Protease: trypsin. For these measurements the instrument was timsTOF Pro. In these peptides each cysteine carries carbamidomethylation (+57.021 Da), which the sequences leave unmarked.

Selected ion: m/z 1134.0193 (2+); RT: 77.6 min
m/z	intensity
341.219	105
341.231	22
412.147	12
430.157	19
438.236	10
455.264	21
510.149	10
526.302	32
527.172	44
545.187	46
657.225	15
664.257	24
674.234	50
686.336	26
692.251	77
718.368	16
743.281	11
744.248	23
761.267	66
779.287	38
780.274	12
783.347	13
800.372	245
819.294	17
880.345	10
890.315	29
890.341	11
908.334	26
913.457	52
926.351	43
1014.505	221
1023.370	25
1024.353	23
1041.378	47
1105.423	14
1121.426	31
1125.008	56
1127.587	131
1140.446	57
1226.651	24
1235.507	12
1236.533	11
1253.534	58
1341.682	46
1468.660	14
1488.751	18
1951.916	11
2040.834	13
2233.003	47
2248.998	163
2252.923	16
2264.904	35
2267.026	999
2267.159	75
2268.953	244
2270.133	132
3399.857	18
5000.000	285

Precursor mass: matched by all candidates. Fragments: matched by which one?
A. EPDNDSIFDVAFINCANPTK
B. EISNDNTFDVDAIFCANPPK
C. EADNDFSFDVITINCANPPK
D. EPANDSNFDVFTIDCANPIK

Candidate C.

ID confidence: 0.99
Peak identities:
2267.026 precursor
800.372 y7
1014.505 y9
1127.587 y10
341.219 y3
692.251 b6
761.267 b7-H2O
1253.534 b11
1140.446 b10
1125.008 precursor-H2O^2
913.457 y8
674.234 b6-H2O
1041.378 b9
1341.682 y12
545.187 b5
527.172 b5-H2O
926.351 b8
779.287 b7
526.302 y5
686.336 y6
908.334 b8-H2O
1023.370 b9-H2O
664.257 a6
1226.651 y11
1024.353 b9-NH3
455.264 y4
430.157 b4
1488.751 y13
783.347 y7-NH3
412.147 b4-H2O
1235.507 b11-H2O
1951.916 y17
438.236 y4-NH3